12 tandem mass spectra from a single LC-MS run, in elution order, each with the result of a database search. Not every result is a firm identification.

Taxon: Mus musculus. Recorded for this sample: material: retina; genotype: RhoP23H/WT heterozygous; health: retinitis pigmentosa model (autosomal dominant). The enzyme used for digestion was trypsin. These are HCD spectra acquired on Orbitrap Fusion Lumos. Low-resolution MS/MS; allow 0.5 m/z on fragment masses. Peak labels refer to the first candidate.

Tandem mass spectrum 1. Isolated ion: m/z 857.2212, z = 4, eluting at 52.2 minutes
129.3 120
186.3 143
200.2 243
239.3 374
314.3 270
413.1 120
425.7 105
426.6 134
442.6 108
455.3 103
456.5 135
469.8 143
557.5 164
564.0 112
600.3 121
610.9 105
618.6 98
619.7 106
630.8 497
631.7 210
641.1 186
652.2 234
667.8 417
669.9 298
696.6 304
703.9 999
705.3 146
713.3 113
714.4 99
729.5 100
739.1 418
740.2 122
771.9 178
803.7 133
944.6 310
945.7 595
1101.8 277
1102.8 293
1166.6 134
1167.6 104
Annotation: 703.9: y13++, 945.7: y18++, 630.8: y18+++, 1166.6: y23++, 696.6: b7, 413.1: b8++, 641.1: b13++, 669.9: b14++, 705.3: b15++
Call: KILAAQAQLSAQGGAQPSVEAPAPPRPTATQ[+0.9840]LTR [20%]; else KILAAQAQ[+0.9840]LSAQGGAQPSVEAPAPPRPTATQLTR [15%]; else KILAAQAQLSAQGGAQPSVEAPAPPRPTATQLTR selected as M+1 [5%]; else KILAAQAQLSAQ[+0.9840]GGAQPSVEAPAPPRPTATQLTR [5%]

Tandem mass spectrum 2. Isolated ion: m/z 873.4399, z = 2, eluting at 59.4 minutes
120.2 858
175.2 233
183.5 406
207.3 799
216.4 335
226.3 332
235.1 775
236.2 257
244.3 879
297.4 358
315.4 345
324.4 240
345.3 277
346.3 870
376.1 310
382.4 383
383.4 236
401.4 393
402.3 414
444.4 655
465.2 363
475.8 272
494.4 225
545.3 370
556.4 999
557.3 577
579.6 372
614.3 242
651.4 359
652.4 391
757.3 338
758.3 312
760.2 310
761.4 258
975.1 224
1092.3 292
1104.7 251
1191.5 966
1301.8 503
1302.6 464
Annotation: 175.2: y1, 401.4: y3, 545.3: y5, 315.4: b3, 444.4: b4, 297.4: b3-H2O, 120.2: imm F
Call: VTNEPILAFSQ[+0.9840]GSPER [80%]

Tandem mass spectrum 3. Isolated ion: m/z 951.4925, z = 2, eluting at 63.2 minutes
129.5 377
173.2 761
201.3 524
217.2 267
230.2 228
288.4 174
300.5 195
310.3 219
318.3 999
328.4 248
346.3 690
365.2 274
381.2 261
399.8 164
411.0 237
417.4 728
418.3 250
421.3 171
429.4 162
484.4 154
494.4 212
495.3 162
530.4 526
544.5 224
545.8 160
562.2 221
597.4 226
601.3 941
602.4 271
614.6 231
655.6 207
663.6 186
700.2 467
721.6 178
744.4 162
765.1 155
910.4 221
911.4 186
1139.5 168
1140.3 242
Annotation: 318.3: y3, 530.4: y5, 601.3: y6, 700.2: y7, 910.4: y9, 1139.5: y11, 201.3: b2, 288.4: b3, 744.4: b7-H2O, 173.2: a2, 417.4: y4 or b4, 602.4: y6 iso1
Call: TVSEESETQPLVALVGNK selected as M+1 [60%]; else TVSEESETQ[+0.9840]PLVALVGNK [20%]
A deamidated peptide is hard to tell from a heavier isotope of the unmodified one.
Organism: Mus musculus

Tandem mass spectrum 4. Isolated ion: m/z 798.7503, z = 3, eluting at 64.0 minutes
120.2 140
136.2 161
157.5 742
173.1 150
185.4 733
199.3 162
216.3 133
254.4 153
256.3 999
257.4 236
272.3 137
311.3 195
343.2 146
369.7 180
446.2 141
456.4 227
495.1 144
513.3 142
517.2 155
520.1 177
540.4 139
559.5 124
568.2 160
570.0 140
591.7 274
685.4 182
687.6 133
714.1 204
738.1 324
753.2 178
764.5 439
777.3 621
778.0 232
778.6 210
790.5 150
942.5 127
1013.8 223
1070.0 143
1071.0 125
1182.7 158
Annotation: 272.3: y2, 343.2: y3, 517.2: y5, 777.3: y7, 1013.8: y19++, 1070.0: y20++, 714.1: y20+++, 256.3: b3, 456.4: b5, 513.3: b6, 1182.7: b12, 591.7: b12++, 185.4: b2 or b4++, 136.2: imm Y
Call: ALALSGPNVDLMHQAVPYSSAPR [90%]
Organism: Mus musculus

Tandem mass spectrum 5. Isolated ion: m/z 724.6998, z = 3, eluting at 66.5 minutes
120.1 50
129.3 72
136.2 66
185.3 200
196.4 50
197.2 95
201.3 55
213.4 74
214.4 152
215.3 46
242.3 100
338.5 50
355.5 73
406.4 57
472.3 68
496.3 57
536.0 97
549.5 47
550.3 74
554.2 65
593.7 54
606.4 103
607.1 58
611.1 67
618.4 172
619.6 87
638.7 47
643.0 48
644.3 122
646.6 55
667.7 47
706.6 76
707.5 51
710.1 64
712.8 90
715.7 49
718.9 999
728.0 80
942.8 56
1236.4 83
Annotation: nothing assigned
Call: unidentified

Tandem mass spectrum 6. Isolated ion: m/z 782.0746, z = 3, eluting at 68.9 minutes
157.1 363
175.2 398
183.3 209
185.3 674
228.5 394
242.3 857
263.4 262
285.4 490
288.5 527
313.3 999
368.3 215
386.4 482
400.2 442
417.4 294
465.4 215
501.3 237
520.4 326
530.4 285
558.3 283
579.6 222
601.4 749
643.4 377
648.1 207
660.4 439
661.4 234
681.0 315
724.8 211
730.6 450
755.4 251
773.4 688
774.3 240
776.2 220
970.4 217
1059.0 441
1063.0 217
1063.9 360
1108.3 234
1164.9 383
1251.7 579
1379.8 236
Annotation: 660.4: y6, 773.4: y7, 681.0: y13++, 1059.0: y20++, 1108.3: y21++, 228.5: b3, 386.4: b5, 1063.9: b21++, 368.3: b5-H2O, 776.2: prec-H2O+++, 661.4: y6 iso1, 774.3: y7 iso1
Call: GAVSAVQQELDKESGALVDEVAK selected as M+1 [75%]

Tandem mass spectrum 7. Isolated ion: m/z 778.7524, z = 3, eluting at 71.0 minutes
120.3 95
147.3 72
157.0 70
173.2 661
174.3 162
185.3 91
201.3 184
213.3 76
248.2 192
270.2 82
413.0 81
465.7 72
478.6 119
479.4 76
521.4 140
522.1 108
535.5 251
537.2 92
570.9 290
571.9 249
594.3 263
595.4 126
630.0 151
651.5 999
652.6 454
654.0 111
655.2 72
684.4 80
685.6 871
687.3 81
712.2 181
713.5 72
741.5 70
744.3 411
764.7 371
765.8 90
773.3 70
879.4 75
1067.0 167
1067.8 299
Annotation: 147.3: y1, 687.3: y6, 744.3: y7, 654.0: b14++, 120.3: imm F
Call: IGQGASGTVFTATDVALGQEVAIK selected as M+1 [40%]

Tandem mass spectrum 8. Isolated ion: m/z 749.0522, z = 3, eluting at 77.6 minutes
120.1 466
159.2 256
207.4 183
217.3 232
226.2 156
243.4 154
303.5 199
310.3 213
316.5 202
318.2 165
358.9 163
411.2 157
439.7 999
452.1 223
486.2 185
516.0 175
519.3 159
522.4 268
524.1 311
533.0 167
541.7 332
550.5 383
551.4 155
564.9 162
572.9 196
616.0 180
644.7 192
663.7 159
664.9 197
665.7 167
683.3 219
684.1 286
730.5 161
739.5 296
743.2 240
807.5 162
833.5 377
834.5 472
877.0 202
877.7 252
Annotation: nothing assigned
Call: not identified

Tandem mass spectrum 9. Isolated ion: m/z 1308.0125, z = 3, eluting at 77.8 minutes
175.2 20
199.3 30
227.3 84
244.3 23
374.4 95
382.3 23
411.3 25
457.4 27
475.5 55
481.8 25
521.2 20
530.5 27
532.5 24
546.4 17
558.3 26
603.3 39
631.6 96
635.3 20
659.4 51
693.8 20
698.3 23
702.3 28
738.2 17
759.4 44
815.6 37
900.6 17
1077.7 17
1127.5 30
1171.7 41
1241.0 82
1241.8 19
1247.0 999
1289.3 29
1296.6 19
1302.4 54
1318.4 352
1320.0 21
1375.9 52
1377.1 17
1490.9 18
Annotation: 175.2: y1, 635.3: y5, 1127.5: y19++, 411.3: b4, 558.3: b5, 659.4: b6, 815.6: b8, 698.3: b7-H2O
Call: ALPEFTGVQTQDPNAVVIGLAPEHFHYQLLNQAFR selected as M+1 [40%]; else ALPEFTGVQTQDPN[+0.9840]AVVIGLAPEHFHYQLLNQAFR [35%]; else ALPEFTGVQTQDPNAVVIGLAPEHFHYQ[+0.9840]LLNQAFR [5%]

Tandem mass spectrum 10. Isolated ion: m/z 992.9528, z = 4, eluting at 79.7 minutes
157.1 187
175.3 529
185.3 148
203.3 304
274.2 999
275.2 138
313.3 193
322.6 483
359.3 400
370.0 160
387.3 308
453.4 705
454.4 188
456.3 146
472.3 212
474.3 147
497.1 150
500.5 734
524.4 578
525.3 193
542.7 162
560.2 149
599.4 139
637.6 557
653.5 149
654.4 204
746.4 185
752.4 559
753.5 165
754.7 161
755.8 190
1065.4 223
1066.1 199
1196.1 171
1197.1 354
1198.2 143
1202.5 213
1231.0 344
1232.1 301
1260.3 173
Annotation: 175.3: y1, 322.6: y2, 453.4: y3, 524.4: y4, 637.6: y5, 752.4: y6, 1065.4: y9, 203.3: b2, 274.2: b3, 387.3: b4, 474.3: b5, 1202.5: b23++, 1231.0: b24++, 185.3: b2-H2O, 456.3: b5-H2O, 454.4: y3 iso1, 525.3: y4 iso1, 753.5: y6 iso1
Call: MAAISESNINLC[+57.0215]GSHC[+57.0215]GVSIGEDGPSQMALEDLAMFR selected as M+1 [70%]; else MAAISESN[+0.9840]INLC[+57.0215]GSHC[+57.0215]GVSIGEDGPSQMALEDLAMFR [5%]; else MAAISESNIN[+0.9840]LC[+57.0215]GSHC[+57.0215]GVSIGEDGPSQMALEDLAMFR [5%]
Organism: Mus musculus

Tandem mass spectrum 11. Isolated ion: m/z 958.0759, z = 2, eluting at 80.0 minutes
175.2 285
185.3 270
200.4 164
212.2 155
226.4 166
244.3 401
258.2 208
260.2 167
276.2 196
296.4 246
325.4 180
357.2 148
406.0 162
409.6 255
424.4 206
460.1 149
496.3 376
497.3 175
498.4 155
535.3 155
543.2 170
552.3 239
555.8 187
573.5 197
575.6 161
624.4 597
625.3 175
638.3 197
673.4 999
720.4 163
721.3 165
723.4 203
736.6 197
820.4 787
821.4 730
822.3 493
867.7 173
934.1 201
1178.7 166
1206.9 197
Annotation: nothing assigned
Call: unknown

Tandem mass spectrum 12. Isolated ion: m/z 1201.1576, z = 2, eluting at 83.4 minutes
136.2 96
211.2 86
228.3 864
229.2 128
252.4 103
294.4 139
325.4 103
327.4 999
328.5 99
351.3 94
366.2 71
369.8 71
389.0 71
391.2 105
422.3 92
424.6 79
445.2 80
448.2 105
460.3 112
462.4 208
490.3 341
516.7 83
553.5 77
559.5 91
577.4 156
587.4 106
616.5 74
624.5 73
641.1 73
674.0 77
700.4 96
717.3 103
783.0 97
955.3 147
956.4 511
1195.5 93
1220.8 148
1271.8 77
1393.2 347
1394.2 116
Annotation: 460.3: y4, 717.3: y6, 1271.8: y11, 956.4: y18++, 228.3: b2, 327.4: b3, 490.3: b4, 587.4: b5, 700.4: y6-NH3, 211.2: b2-NH3, 462.4: a4, 559.5: a5, 136.2: imm Y
Call: VQVYPPVGAMSVLTQLQESLLK selected as M+1 [35%]; else VQVYPPVGAMSVLTQ[+0.9840]LQESLLK [20%]; else VQVYPPVGAMSVLTQLQ[+0.9840]ESLLK [5%]